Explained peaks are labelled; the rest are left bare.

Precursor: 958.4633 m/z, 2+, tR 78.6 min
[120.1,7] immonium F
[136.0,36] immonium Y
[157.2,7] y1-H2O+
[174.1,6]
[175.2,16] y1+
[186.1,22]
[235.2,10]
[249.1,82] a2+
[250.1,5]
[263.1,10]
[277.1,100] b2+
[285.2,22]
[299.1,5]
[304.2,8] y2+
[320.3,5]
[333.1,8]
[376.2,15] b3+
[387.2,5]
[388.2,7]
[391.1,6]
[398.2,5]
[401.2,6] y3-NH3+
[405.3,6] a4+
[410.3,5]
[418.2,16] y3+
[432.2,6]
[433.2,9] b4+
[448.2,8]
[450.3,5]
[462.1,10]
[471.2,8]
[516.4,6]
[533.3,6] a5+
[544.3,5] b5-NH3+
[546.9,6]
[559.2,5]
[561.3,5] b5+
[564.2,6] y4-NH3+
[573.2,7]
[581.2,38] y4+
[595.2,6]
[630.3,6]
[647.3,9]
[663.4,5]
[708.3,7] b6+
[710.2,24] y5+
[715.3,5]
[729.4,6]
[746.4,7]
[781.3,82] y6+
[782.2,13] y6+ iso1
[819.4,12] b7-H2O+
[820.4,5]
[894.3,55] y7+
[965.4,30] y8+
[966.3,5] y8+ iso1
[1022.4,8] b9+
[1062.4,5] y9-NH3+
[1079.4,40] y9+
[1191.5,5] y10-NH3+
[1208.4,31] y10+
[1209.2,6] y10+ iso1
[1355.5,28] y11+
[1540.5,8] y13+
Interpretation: IYVGQFENAIAEYNER
Reliability: 99%
Other possibilities: nothing close
Modified residues: none | Molecular formula: C86H126N22O28 | Share of listed intensity explained: 76% | Bonds covered: 14 of 15 | Source protein: Uncharacterized protein (SPN3US_0039, G5DED2) | Species: Salmonella phage | Observed mass: 1914.912 Da | Residues the ladder does not order: I1-Y2

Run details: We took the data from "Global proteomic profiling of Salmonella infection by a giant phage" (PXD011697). The sample was sourced from Salmonella phage SPN3US. Conditions of this sample: material: cells; medium: M9CA medium with glucose. Enzymatic digestion was performed using trypsin. Analysis was carried out on Orbitrap Fusion Lumos. Fragment tolerance: 0.5 m/z.